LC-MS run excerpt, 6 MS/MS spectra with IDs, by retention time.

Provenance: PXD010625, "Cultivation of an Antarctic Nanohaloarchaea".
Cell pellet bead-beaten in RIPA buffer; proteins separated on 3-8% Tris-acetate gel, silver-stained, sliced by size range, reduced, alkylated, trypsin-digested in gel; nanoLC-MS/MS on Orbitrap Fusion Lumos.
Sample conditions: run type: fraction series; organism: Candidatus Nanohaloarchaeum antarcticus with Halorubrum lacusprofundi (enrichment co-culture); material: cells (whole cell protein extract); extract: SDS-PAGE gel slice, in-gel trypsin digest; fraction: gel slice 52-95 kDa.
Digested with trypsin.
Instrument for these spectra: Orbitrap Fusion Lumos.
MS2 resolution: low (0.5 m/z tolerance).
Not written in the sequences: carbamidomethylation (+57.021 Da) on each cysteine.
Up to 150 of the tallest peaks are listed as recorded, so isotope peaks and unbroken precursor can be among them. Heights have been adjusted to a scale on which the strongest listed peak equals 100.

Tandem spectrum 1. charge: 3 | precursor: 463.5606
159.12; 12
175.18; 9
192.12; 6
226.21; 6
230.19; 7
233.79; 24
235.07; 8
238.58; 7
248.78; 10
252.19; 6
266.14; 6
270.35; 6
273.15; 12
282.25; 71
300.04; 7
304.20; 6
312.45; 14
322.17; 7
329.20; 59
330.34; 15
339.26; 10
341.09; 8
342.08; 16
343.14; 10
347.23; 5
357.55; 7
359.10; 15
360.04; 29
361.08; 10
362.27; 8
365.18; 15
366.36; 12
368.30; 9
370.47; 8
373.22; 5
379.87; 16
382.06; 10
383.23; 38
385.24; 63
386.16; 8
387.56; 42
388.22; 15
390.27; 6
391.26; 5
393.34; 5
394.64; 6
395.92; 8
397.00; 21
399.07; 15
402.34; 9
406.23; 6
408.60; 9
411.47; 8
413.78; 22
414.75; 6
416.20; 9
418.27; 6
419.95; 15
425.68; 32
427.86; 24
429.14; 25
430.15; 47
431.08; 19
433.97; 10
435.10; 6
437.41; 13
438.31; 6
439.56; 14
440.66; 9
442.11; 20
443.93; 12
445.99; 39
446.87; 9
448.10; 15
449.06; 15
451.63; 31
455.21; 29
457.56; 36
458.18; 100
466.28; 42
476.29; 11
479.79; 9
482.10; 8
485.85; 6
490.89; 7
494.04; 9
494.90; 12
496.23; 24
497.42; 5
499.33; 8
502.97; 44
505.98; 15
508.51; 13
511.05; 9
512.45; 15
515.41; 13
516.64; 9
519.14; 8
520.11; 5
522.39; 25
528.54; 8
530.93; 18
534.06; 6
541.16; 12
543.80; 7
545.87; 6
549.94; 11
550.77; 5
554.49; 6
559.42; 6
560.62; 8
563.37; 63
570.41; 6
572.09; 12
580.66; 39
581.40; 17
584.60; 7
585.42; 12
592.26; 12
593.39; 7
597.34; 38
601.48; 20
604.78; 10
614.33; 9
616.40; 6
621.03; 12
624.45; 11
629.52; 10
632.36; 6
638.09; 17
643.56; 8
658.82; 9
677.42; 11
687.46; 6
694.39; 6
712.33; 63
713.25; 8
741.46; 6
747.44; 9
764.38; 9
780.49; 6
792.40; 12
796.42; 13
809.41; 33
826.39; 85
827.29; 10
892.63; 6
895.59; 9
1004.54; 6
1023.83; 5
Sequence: RIDPDDNPHGPR 99%
Formula: C57H89N21O20; Share of listed intensity explained: 31%; Neutral mass: 1387.660 Da
Marked peaks: 175.18 -> y1; 252.19 -> b2-H2O; 270.35 -> b2; 282.25 -> y5^2+; 329.20 -> y3; 339.26 -> y6^2+; 385.24 -> b3; 386.16 -> b3 isotope; 397.00 -> y7^2+; 413.78 -> b7^2+; 457.56 -> precursor-H2O^3+; 466.28 -> y4; 502.97 -> y9^2+; 530.93 -> b9^2+; 559.42 -> b10^2+; 563.37 -> y5; 597.34 -> b5; 677.42 -> y6; 712.33 -> b6; 713.25 -> b6 isotope; 792.40 -> y7; 826.39 -> b7; 827.29 -> b7 isotope; 1004.54 -> y9

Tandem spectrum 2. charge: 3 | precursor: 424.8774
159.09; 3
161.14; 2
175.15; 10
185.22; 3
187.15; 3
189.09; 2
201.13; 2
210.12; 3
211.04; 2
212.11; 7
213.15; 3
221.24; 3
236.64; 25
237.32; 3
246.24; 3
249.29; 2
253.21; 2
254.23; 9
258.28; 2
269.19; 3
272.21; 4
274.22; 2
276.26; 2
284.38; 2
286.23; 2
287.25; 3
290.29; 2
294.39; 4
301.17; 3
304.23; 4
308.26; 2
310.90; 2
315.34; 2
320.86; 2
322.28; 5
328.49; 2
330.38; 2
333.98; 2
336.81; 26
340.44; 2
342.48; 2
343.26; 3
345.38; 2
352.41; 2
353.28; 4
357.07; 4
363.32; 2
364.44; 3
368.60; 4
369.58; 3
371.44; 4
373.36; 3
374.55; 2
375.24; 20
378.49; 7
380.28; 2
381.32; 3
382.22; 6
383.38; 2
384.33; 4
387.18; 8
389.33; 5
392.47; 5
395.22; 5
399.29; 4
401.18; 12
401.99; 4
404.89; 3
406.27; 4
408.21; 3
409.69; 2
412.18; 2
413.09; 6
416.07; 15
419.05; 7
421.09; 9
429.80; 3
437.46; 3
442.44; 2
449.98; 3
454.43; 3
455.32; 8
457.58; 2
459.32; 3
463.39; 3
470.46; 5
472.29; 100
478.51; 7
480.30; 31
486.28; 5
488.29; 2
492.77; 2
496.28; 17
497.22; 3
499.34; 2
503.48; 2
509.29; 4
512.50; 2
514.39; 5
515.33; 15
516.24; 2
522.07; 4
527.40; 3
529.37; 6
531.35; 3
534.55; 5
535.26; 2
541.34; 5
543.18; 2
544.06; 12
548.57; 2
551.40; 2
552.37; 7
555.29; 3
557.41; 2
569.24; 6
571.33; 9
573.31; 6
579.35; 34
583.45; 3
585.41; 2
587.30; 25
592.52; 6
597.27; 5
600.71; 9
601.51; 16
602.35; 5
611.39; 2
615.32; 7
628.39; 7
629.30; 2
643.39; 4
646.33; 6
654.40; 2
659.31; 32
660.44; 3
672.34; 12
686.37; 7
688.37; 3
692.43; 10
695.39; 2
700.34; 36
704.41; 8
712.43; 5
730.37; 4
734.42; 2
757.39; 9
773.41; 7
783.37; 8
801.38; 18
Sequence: ADERDLTPAER 98%
Formula: C51H85N17O21; Share of listed intensity explained: 31%; Neutral mass: 1271.610 Da
Marked peaks: 175.15 -> y1; 187.15 -> b2; 236.64 -> b4^2+ or y4^2+; 304.23 -> y2; 375.24 -> y3; 401.18 -> b7^2+ or y7^2+; 472.29 -> y4 or b4; 544.06 -> y9^2+; 573.31 -> y5; 587.30 -> b5; 601.51 -> y10^2+; 686.37 -> y6; 700.34 -> b6; 801.38 -> b7 or y7

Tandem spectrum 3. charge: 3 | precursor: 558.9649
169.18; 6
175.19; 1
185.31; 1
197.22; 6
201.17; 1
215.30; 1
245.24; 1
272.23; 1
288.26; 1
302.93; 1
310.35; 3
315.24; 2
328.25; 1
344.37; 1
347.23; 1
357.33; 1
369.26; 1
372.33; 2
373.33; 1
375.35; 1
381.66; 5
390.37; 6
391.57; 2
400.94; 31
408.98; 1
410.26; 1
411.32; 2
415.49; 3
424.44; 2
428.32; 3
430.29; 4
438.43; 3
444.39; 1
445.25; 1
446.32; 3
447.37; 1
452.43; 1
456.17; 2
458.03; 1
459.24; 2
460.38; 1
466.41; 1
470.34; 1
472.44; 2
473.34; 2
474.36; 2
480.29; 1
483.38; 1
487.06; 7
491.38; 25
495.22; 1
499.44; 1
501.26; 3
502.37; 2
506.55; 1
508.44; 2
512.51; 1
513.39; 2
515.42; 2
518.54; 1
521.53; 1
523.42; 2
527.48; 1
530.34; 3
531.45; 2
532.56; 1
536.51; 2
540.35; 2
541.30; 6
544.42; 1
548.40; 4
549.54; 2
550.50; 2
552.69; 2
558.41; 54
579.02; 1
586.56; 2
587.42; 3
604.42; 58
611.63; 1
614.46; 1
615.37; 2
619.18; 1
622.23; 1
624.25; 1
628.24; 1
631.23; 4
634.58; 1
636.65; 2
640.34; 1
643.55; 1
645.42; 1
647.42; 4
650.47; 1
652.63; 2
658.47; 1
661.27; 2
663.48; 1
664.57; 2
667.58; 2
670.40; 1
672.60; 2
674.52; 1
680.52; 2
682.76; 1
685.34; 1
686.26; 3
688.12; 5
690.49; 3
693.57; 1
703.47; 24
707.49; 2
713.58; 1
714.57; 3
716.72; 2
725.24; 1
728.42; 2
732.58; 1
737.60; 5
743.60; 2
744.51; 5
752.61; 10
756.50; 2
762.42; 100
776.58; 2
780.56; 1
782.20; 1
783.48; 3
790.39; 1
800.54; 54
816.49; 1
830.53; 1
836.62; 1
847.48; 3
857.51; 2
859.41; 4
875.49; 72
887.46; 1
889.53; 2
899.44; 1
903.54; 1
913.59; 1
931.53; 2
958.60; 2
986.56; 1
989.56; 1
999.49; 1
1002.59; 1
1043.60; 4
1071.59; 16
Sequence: FRDEVDIPVITTNR 99%
Formula: C73H119N21O24; Share of listed intensity explained: 58%; Neutral mass: 1673.873 Da
Marked peaks: 390.37 -> y3; 391.57 -> y3 isotope; 400.94 -> y7^2+; 438.43 -> b7^2+; 473.34 -> y4-H2O; 487.06 -> b8^2+; 491.38 -> y4; 530.34 -> b4-H2O; 548.40 -> b4; 587.42 -> y5-NH3; 604.42 -> y5; 647.42 -> b5; 703.47 -> y6; 762.42 -> b6; 783.48 -> y7-NH3; 800.54 -> y7; 857.51 -> b7-H2O; 875.49 -> b7; 1071.59 -> b9

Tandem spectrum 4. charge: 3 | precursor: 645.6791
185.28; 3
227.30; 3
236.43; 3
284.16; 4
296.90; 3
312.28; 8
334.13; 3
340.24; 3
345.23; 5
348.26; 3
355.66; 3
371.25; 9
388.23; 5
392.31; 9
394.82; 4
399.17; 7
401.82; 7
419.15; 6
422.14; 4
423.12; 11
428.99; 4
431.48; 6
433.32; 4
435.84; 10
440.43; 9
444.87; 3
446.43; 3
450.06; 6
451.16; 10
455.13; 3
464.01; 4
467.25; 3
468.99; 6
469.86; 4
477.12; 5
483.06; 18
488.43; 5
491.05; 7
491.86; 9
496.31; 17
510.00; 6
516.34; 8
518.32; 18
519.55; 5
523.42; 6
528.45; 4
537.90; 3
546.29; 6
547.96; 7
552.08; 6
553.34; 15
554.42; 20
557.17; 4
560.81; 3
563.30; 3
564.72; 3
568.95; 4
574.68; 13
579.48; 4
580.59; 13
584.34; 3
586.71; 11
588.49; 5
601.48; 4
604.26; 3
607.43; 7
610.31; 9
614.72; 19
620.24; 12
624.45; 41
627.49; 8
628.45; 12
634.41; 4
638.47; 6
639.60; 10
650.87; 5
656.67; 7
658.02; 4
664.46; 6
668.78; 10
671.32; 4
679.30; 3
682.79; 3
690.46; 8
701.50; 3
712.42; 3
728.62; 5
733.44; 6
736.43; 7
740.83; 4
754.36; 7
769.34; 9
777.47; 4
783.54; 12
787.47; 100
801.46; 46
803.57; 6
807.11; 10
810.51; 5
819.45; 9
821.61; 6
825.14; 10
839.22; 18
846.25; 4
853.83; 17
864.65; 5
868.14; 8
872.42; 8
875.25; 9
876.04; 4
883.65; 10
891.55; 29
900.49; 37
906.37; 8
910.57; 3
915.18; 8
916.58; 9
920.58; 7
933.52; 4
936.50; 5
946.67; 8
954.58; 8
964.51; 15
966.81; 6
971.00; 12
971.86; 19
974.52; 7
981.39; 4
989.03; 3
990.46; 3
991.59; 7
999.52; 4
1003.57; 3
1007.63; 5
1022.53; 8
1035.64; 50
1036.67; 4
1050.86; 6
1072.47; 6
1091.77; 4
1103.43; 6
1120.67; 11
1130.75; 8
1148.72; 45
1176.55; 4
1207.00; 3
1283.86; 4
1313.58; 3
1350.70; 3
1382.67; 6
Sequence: EAARPLYYALYALQHR 99%
Formula: C90H135N25O23; Share of listed intensity explained: 33%; Neutral mass: 1934.015 Da
Marked peaks: 312.28 -> y2; 440.43 -> y3; 483.06 -> b8^2+; 518.32 -> b9^2+; 553.34 -> y4; 624.45 -> y5; 638.47 -> b6; 783.54 -> b7-H2O; 787.47 -> y6; 801.46 -> b7; 900.49 -> y7; 964.51 -> b8; 1035.64 -> b9; 1036.67 -> b9 isotope; 1148.72 -> b10; 1382.67 -> b12

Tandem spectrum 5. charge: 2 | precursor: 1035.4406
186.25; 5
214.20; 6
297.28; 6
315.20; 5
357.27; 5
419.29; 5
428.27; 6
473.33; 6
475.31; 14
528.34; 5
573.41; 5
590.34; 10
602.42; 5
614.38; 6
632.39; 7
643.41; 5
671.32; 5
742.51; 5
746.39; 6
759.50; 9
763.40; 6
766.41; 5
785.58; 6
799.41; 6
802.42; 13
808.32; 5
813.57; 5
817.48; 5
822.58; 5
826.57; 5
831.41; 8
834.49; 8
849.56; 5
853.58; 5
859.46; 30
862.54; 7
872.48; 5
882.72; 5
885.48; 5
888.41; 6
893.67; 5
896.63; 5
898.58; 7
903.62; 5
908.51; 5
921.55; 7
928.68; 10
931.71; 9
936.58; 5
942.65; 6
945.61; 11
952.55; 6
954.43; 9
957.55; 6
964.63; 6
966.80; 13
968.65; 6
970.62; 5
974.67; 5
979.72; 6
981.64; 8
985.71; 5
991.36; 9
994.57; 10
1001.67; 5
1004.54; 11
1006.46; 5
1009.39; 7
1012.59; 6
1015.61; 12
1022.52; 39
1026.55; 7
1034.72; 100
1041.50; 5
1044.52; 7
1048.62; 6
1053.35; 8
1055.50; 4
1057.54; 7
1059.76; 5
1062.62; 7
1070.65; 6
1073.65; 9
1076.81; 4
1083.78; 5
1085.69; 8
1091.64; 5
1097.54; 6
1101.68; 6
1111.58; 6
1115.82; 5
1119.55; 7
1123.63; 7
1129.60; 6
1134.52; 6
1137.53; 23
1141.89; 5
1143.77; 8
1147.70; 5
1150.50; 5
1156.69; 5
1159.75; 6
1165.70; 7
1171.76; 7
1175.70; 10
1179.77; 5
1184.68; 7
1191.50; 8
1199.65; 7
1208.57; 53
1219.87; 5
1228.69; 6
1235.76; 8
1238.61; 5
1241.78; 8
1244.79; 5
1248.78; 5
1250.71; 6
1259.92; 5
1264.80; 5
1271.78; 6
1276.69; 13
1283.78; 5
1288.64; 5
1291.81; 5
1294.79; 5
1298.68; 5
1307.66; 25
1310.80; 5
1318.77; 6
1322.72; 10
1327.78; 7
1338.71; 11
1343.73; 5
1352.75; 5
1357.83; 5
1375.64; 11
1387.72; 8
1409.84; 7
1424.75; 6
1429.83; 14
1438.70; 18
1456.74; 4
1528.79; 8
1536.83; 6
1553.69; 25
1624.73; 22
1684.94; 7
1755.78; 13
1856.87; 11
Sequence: NVTMADMVADYGPDDWNR 99%
Formula: C87H128N24O31S2; Share of listed intensity explained: 31%; Neutral mass: 2068.867 Da
Marked peaks: 186.25 -> a2; 214.20 -> b2; 297.28 -> b3-H2O; 315.20 -> b3; 428.27 -> b4-H2O; 475.31 -> y3; 590.34 -> y4; 614.38 -> b6-H2O; 632.39 -> b6; 746.39 -> b7-NH3; 763.40 -> b7; 802.42 -> y6; 834.49 -> a8; 859.46 -> y7; 862.54 -> b8; 1004.54 -> y8-H2O; 1022.52 -> y8; 1026.55 -> precursor-H2O^2+; 1119.55 -> y9-H2O; 1137.53 -> y9; 1191.50 -> y10-NH3; 1208.57 -> y10; 1307.66 -> y11; 1438.70 -> y12; 1553.69 -> y13; 1624.73 -> y14; 1755.78 -> y15; 1856.87 -> y16

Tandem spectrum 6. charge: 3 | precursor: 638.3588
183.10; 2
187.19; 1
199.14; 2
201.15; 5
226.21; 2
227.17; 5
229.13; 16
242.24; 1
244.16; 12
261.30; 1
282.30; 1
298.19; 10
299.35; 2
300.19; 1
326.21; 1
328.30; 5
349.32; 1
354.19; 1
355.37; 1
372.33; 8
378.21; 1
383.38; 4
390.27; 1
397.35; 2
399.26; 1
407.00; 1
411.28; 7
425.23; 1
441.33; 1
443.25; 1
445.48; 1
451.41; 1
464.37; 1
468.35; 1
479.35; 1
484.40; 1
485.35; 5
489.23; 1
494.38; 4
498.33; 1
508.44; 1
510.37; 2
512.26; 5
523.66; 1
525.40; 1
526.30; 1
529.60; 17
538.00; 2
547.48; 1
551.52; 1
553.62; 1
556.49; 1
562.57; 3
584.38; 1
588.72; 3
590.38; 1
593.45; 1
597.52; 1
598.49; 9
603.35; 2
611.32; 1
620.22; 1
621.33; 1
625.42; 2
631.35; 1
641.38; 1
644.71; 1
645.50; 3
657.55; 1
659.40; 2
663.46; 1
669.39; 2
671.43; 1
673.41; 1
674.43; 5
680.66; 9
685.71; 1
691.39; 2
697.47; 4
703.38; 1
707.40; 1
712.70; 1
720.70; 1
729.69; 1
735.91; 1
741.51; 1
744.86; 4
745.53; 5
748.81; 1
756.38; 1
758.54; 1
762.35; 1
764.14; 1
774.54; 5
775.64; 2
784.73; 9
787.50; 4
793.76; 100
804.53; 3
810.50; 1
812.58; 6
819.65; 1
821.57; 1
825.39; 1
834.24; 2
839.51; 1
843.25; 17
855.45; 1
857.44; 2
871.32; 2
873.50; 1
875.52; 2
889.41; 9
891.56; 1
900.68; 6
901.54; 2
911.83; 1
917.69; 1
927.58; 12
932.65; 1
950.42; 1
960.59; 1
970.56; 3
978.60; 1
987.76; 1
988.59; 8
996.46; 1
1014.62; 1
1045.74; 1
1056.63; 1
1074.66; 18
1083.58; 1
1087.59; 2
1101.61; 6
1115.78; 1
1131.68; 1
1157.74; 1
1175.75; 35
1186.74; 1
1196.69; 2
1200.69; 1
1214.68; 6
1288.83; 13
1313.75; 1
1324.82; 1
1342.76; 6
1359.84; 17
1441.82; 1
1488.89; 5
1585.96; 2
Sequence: LDVPEALTFDDVLLKPK 99%
Formula: C89H145N19O27; Share of listed intensity explained: 63%; Neutral mass: 1912.055 Da
Marked peaks: 201.15 -> a2; 226.21 -> y2-H2O; 227.17 -> y2-NH3; 229.13 -> b2; 244.16 -> y2; 328.30 -> b3; 372.33 -> y3; 411.28 -> b8-H2O^2+; 529.60 -> y14^3+ or y9-NH3^2+; 562.57 -> y15^3+; 598.49 -> y5; 680.66 -> y12^2+; 697.47 -> y6; 744.86 -> y13^2+; 784.73 -> y14-H2O^2+; 793.76 -> y14^2+; 812.58 -> y7; 843.25 -> y15^2+; 900.68 -> y16^2+; 927.58 -> y8; 1074.66 -> y9; 1101.61 -> b10; 1175.75 -> y10; 1288.83 -> y11; 1359.84 -> y12; 1488.89 -> y13